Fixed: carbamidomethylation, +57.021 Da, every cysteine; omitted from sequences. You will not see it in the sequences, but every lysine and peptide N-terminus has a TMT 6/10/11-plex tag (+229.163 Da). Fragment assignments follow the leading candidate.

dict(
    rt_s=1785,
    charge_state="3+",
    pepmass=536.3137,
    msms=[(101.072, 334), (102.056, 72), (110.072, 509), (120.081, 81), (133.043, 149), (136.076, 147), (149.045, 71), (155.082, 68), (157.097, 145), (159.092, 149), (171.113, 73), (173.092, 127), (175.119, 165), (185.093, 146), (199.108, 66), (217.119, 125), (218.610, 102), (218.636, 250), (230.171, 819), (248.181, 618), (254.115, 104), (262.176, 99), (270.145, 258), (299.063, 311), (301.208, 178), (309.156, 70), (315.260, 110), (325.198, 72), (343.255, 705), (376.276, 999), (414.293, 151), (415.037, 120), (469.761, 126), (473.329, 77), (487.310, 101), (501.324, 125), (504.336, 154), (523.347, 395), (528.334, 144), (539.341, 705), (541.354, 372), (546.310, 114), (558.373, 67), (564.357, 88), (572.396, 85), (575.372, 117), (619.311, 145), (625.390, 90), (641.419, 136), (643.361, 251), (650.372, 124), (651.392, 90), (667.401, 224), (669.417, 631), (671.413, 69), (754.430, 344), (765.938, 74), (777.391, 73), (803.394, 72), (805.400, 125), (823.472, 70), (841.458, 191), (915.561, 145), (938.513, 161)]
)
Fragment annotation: 376.276 -> y1 +K; 539.341 -> y2 +Y; 667.401 -> y3 +Q; 754.430 -> y4 +S; 841.458 -> y5 +S; 938.513 -> y6 +P; 469.761 -> y6^2+; 343.255 -> b1 +I; 541.354 -> b3 +PT; 669.417 -> b4 +Q; 650.372 -> y3-NH3; 523.347 -> b3-H2O; 315.260 -> a1; 641.419 -> a4; 157.097 -> internal PS-CO; 171.113 -> internal PT-CO; 185.093 -> internal PS; 199.108 -> internal PT; 101.072 -> imm Q; 136.076 -> imm Y; 230.171 -> intact tag
Matches:
  IPTQPSSQYK 99%
Chemical formula: C67[13C]8H121N15[15N]2O21
Calculated monoisotopic mass: 1605.9132 Da
Share of listed intensity explained: 53%
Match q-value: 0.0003

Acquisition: This one is from Rattus norvegicus. Sample conditions: material: adenohypophysis; multiplexed conditions: negative control and GnRH (gonadorelin) treated. Protease: trypsin. Acquisition: HCD on Q Exactive HF.